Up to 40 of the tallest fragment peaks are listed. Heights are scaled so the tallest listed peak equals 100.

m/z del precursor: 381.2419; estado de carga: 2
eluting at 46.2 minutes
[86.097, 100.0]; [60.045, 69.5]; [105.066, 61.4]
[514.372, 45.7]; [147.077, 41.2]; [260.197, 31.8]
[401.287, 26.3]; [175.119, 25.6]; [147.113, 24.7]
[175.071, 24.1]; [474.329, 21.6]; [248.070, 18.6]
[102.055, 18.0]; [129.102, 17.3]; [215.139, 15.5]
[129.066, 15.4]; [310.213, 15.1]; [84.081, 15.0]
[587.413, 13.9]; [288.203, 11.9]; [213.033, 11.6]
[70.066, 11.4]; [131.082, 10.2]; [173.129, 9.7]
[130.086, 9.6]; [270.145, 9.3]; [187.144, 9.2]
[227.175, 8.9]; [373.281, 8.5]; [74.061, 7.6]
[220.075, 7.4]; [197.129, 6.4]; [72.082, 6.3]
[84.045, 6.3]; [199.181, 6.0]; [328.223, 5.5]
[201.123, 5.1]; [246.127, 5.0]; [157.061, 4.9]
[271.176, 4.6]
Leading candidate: SSLTILK - 95%
Formula: C34H64N8O11 | Error: -0.3 ppm | Order taken from the database: none
Peak identities:
[86.097, 100.0] "imm. L/I"; [60.045, 69.5] "a1"; [105.066, 61.4] "unknown"
[514.372, 45.7] "unknown"; [147.077, 41.2] "a2"; [260.197, 31.8] "y2"
[401.287, 26.3] "unknown"; [175.119, 25.6] "unknown"; [147.113, 24.7] "y1"
[175.071, 24.1] "b2"; [474.329, 21.6] "y4"; [248.070, 18.6] "unknown"
[102.055, 18.0] "unknown"; [129.102, 17.3] "y1-H2O"; [215.139, 15.5] "internal LT"
[129.066, 15.4] "unknown"; [310.213, 15.1] "internal LTI-H2O"; [84.081, 15.0] "imm. K-NH3"
[587.413, 13.9] "y5"; [288.203, 11.9] "unknown"; [213.033, 11.6] "unknown"
[70.066, 11.4] "unknown"; [131.082, 10.2] "unknown"; [173.129, 9.7] "internal SL-CO"
[130.086, 9.6] "y1-NH3"; [270.145, 9.3] "b3-H2O"; [187.144, 9.2] "internal LT-CO"
[227.175, 8.9] "internal IL"; [373.281, 8.5] "y3"; [74.061, 7.6] "imm. T"
[220.075, 7.4] "unknown"; [197.129, 6.4] "internal LT-H2O"; [72.082, 6.3] "unknown"
[84.045, 6.3] "unknown"; [199.181, 6.0] "internal IL-CO"; [328.223, 5.5] "internal LTI"
[201.123, 5.1] "internal SL"; [246.127, 5.0] "unknown"; [157.061, 4.9] "b2-H2O"
[271.176, 4.6] "unknown"

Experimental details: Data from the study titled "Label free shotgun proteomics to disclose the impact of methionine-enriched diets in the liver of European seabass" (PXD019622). Sample from Dicentrarchus labrax. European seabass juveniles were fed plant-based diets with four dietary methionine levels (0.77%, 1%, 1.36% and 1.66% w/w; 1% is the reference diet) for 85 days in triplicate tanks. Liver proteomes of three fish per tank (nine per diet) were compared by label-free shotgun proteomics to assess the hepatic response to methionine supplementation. Conditions of this sample: material: liver; time: 85 days of feeding. Protein cleavage by trypsin. Analysis was carried out on Q Exactive.